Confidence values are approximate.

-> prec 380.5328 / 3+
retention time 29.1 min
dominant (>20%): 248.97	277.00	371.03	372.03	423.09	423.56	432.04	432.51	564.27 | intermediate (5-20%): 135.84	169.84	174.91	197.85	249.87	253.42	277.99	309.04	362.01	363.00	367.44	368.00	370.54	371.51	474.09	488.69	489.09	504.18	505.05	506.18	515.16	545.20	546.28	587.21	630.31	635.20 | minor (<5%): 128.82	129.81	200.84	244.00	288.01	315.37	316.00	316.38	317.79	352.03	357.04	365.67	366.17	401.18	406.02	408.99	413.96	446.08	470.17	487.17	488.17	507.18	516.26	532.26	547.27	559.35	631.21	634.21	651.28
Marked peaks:
y7^2: 432.04
a2: 248.97
b2: 277.00
y4^2 or b4^2: 253.42
y4: 506.18
y8^2: 488.69
y1: 174.91
y6^2: 367.44
Y immonium: 135.84
y5: 635.20
b5: 634.21
y4+i: 507.18
Sequence: YLEVEPPHR (0.95)
PTMs: none; Mass error: -0.5 ppm; Backbone bonds with an ion: 6 of 8; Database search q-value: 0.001; Observed mass: 1138.577 Da

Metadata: Organism of origin: Rhizobium cf. leguminosarum. Sample details: material: whole cell lysate; treatment: sulfoquinovose. The enzyme used for digestion was trypsin. The spectra come from LTQ Orbitrap Elite, and fragmentation was by CID. Expect fragment mass errors of up to 0.5 m/z.